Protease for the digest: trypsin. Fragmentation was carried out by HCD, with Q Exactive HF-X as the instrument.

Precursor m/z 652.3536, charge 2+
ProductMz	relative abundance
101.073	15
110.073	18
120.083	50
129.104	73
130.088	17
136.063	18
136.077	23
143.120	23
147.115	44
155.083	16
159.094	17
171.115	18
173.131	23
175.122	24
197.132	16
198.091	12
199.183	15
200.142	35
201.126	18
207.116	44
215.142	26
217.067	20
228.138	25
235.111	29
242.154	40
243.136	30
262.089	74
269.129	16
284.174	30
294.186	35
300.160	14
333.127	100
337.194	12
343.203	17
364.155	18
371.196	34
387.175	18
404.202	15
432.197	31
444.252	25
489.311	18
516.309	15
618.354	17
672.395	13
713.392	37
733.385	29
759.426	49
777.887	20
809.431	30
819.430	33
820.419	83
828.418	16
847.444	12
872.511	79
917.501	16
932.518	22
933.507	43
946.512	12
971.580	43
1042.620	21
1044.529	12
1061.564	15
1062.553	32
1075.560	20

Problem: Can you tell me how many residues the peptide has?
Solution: 11 amino acid residues.

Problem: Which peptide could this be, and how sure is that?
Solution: M(ox)NAVISFQLHK
Chance of being right: 0.99

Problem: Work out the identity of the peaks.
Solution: b3 (333.127) | y7 (872.511) | b2 (262.089) | y1-H2O (129.104) | immonium F (120.083) | y6 (759.426) | y1 (147.115) | y8 (971.580) | b4 (432.197) | y2 (284.174) | y9 (1042.620) | immonium H (110.073) | y1-NH3 (130.088) | b3-CH4SO (269.129) | a4 (404.202) | immonium Q (101.073) | y5 (672.395) | b2-CH4SO (198.091)

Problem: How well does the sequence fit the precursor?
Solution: +13.2 ppm, based on a calculated m/z of 652.3450.